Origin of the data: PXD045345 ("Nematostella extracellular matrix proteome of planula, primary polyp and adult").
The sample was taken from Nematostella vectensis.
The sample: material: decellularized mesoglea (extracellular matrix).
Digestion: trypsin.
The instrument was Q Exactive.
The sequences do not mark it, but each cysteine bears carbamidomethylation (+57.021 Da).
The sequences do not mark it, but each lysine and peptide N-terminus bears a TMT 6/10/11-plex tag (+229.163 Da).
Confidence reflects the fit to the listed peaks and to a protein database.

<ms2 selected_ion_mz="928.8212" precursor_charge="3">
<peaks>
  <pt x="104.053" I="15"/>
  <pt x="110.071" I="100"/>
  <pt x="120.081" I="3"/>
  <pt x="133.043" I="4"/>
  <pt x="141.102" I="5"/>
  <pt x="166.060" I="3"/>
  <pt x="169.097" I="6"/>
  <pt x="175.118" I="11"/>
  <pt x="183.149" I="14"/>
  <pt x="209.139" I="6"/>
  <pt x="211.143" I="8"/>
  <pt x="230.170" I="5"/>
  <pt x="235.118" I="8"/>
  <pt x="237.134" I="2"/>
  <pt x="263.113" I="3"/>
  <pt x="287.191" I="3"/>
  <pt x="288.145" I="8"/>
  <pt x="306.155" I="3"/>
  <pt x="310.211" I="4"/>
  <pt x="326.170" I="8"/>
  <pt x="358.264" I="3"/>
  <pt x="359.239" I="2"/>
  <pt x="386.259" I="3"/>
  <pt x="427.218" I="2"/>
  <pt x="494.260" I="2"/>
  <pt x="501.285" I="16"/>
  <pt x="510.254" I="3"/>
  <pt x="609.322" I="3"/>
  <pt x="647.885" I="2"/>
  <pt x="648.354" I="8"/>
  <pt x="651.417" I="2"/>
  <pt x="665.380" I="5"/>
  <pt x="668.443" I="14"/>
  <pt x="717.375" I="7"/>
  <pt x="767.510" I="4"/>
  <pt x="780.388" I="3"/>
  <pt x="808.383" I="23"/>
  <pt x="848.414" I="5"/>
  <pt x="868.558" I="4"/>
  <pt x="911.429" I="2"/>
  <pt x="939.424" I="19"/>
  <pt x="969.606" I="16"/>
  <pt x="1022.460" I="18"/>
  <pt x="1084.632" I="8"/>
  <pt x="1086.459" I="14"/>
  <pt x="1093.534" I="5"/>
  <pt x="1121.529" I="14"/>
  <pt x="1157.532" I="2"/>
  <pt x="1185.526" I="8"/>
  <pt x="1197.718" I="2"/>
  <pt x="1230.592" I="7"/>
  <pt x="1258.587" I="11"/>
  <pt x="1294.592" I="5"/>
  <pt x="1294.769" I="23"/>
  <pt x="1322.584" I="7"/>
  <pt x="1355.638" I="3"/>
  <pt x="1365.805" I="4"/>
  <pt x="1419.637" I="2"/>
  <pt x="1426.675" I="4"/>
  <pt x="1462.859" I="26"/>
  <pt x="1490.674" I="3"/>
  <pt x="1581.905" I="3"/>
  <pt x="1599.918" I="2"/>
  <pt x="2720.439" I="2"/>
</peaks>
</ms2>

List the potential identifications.
GVDFCMM[Oxidation]VHPAPIDTTVPLVLAR
Posterior probability: 98%

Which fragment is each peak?
- 104.053: imm. M
- 110.071: imm. H
- 120.081: imm. F
- 133.043: imm. C(cam)
- 141.102: int. PA-CO
- 169.097: int. PA
- 175.118: y1
- 183.149: int. PI-CO
- 209.139: int. VH-CO
- 211.143: int. PI
- 230.170: cleaved tag
- 235.118: int. HP
- 237.134: int. VH
- 287.191: b1
- 306.155: int. HPA
- 310.211: int. VPL
- 326.170: int. PID
- 358.264: a2
- 359.239: y3
- 386.259: b2
- 427.218: int. PIDT
- 494.260: int. PAPID
- 501.285: b3
- 647.885: y12++
- 648.354: b4
- 651.417: y6-NH3
- 668.443: y6
- 767.510: y7
- 780.388: a5
- 808.383: b5
- 868.558: y8
- 911.429: a6
- 939.424: b6
- 969.606: y9
- 1022.460: b7-CH4SO
- 1084.632: y10
- 1086.459: b7
- 1121.529: b8-CH4SO
- 1157.532: a8
- 1185.526: b8
- 1197.718: y11
- 1258.587: b9-CH4SO
- 1294.592: a9
- 1294.769: y12
- 1322.584: b9
- 1355.638: b10-CH4SO
- 1365.805: y13
- 1419.637: b10
- 1426.675: b11-CH4SO
- 1462.859: y14
- 1490.674: b11
- 1581.905: y15-H2O
- 1599.918: y15

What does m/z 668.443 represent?
The signal at m/z 668.443 is annotated y6: the last 6 residues (PLVLAR), charge 1+.

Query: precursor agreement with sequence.
From the calculated m/z, 928.8198, an error of +1.5 ppm follows.

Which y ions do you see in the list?
y1, y3, y6, y7, y8, y9, y10, y11, y12, y13, y14 and y15.